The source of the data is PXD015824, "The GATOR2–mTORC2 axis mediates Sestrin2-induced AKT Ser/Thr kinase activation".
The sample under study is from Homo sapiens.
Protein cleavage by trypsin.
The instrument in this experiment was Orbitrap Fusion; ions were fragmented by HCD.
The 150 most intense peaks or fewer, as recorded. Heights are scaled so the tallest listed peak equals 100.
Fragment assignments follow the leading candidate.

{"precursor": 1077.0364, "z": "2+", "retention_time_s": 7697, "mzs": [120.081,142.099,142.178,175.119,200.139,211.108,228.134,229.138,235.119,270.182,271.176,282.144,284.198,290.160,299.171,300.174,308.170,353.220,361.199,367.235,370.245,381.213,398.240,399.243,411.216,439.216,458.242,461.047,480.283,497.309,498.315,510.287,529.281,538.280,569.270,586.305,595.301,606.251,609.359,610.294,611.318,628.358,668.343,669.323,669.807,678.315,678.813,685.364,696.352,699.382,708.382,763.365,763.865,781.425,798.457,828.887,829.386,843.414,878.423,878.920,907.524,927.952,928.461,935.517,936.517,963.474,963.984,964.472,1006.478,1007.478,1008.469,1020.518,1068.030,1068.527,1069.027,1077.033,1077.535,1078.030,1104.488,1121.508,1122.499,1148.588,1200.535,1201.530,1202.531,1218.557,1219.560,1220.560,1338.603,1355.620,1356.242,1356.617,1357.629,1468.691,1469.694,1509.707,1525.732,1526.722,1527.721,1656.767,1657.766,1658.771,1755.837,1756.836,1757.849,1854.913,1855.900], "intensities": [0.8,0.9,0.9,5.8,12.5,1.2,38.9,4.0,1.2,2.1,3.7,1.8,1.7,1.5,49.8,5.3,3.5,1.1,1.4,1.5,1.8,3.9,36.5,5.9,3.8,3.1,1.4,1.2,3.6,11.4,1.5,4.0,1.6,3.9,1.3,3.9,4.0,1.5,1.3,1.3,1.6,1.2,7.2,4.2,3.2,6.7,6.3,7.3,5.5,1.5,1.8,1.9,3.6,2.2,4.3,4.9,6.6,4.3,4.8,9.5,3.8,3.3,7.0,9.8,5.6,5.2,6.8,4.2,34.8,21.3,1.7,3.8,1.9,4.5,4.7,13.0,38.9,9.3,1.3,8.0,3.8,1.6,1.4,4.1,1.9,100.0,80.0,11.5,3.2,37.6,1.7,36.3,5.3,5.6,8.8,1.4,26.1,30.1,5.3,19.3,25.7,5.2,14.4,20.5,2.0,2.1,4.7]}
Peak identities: 175.12 = y1 +R; 361.20 = y2 +W; 595.30 = y4 +SF; 696.35 = y5 +T; 843.41 = y6 +F; 1006.48 = y7 +Y; 1121.51 = y8 +D; 1218.56 = y9 +P; 1355.62 = y10 +H; 678.32 = y10(2+); 1468.69 = y11 +L; 1525.73 = y12 +G; 763.37 = y12(2+); 1656.77 = y13 +M; 828.89 = y13(2+); 1755.84 = y14 +V; 878.42 = y14(2+); 1854.91 = y15 +V; 927.95 = y15(2+); 963.47 = y16(2+) +A; 228.13 = b2 +NL; 299.17 = b3 +A; 398.24 = b4 +V; 497.31 = b5 +V; 628.36 = b6 +M; 685.36 = b7 +G; 798.46 = b8 +L; 935.52 = b9 +H; 1104.49 = y8-17; 1200.54 = y9-18; 1201.53 = y9-17; 1338.60 = y10-17; 669.81 = y10-17(2+); 211.11 = b2-17; 282.14 = b3-17; 381.21 = b4-17; 480.28 = b5-17; 611.32 = b6-17; 668.34 = b7-17; 781.43 = b8-17; 200.14 = a2; 271.18 = a3; 370.25 = a4; 907.52 = a9; 1068.03 = precursor-18(2+); 1068.53 = precursor-17(2+); 1077.03 = precursor(2+); 235.12 = int(HP); 270.18 = int(AVV); 284.20 = int(LAV); 308.17 = int(GLH); 439.22 = int(MGLH); 120.08 = F immonium; 229.14 = b2+i; 300.17 = b3+i; 399.24 = b4+i; 498.32 = b5+i; 678.81 = y10(2+)+i; 829.39 = y13(2+)+i; 878.92 = y14(2+)+i; 928.46 = y15(2+)+i; 936.52 = b9+i; 963.98 = y16(2+)+i; 1007.48 = y7+i; 1069.03 = precursor-17(2+)+i; 1202.53 = y9-17+i; 1219.56 = y9+i; 1220.56 = y9+2i; 1356.62 = y10+i; 1357.63 = y10+2i; 1469.69 = y11+i; 1657.77 = y13+i; 1658.77 = y13+2i; 1756.84 = y14+i; 1757.85 = y14+2i
Candidate peptides: {"NLAVVMGLHPDYFTSFWR": "99%"}
Molecular formula: C102H145N25O25S; Taxon: Homo sapiens; Specificity: one end was not made by the enzyme; Stretches of unproven order: N1-L2, S15-F16